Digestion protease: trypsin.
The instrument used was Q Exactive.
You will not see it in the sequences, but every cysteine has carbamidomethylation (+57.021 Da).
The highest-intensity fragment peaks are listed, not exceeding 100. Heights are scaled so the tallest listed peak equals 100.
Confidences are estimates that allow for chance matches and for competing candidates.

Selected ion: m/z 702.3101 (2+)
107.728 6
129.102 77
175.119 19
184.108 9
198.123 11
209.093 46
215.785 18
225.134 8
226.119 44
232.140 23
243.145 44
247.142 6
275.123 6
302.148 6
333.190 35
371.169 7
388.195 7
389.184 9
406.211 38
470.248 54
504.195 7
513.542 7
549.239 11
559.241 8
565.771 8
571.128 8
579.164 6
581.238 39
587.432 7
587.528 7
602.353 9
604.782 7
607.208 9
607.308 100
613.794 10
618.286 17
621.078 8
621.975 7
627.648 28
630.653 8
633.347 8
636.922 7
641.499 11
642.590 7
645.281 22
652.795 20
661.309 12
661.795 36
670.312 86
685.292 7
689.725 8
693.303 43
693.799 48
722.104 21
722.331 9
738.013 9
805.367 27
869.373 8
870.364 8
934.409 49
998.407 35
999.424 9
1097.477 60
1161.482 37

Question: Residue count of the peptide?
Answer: Length: 11 residues.

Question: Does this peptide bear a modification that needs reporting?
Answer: Yes. What should be reported: oxidation on M5.

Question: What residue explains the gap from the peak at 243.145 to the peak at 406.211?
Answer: The separation is 163.066, consistent with tyrosine (Y) at residue mass 163.063.

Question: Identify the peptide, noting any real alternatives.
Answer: NKYEM[+15.9949]DHHTGR
Match confidence: very high

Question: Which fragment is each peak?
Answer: 607.308 is y5, 670.312 is precursor-CH4SO²⁺, 1097.477 is y9-CH4SO, 470.248 is y4, 934.409 is y8-CH4SO, 693.799 is precursor-NH3²⁺, 226.119 is b2-NH3, 243.145 is b2, 693.303 is precursor-H2O²⁺, 581.238 is y9²⁺, 406.211 is b3, 1161.482 is y9, 998.407 is y8, 333.190 is y3, 805.367 is y7-CH4SO, 232.140 is y2, 645.281 is y10²⁺, 175.119 is y1, 618.286 is b5-CH4SO, 549.239 is y9-CH4SO²⁺, 389.184 is b3-NH3, 722.331 is y6, 225.134 is b2-H2O, 869.373 is y7, 388.195 is b3-H2O

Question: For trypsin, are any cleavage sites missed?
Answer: 1: after K2.

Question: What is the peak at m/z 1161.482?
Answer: You are looking at y9 at m/z 1161.482, which corresponds to the last 9 residues (YEMDHHTGR), charge 1+.